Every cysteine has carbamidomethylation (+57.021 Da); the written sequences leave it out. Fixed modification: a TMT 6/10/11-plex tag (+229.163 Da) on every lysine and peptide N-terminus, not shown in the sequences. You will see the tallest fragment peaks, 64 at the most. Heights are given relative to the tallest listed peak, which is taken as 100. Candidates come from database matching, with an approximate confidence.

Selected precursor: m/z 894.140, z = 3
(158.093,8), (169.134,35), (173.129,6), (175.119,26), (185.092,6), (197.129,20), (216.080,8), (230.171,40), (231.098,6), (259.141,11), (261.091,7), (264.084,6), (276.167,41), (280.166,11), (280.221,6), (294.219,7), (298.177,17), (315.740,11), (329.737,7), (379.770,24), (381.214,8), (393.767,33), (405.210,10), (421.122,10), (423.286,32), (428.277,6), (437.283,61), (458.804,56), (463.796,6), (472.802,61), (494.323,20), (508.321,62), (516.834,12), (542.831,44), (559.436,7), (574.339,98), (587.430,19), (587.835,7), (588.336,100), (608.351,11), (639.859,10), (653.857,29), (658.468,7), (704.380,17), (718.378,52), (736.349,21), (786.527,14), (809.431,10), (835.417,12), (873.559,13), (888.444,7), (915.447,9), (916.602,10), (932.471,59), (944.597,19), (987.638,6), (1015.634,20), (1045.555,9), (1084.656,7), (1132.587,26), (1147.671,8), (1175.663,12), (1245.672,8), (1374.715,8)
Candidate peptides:
1. KAQSAACMEISLPVTTEETR - 99%
Molecular formula: C107[13C]8H196N28[15N]2O38S2
Share of listed intensity explained: 71%
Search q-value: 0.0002
Protein: Syntaxin binding protein 5L (Stxbp5l, D3ZU84)
Taxon: Rattus norvegicus
Neutral mass: 2679.398 Da
Peak assignments: {"158.093": "y1-NH3", "169.134": "internal PV-CO", "175.119": "y1", "197.129": "internal PV", "230.171": "intact tag", "231.098": "internal TE", "259.141": "y2-NH3", "261.091": "internal ME", "276.167": "y2", "280.166": "internal SLP-H2O", "294.219": "b1(2+)", "298.177": "internal SLP", "329.737": "b2(2+)", "393.767": "b3(2+)", "405.210": "y3", "421.122": "internal CME", "428.277": "b4-H2O(2+)", "437.283": "b4(2+)", "463.796": "b5-H2O(2+)", "472.802": "b5(2+)", "508.321": "b6(2+)", "559.436": "a1", "587.430": "b1", "588.336": "b7(2+)", "653.857": "b8(2+)", "658.468": "b2", "718.378": "b9(2+)", "736.349": "y6", "786.527": "b3", "809.431": "b11-H2O(2+)", "835.417": "y7", "873.559": "b4", "915.447": "y8-NH3", "916.602": "a5", "932.471": "y8", "944.597": "b5", "987.638": "a6", "1015.634": "b6", "1045.555": "y9", "1132.587": "y10", "1147.671": "a7", "1175.663": "b7", "1245.672": "y11", "1374.715": "y12"}

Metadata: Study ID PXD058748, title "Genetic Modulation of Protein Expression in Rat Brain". Organism: Rattus norvegicus. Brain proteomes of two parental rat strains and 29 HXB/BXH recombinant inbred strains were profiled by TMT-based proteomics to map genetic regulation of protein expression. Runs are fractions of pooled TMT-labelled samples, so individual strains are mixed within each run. Sample conditions: material: whole brain. Protease used: trypsin. Acquisition: HCD on Orbitrap Fusion.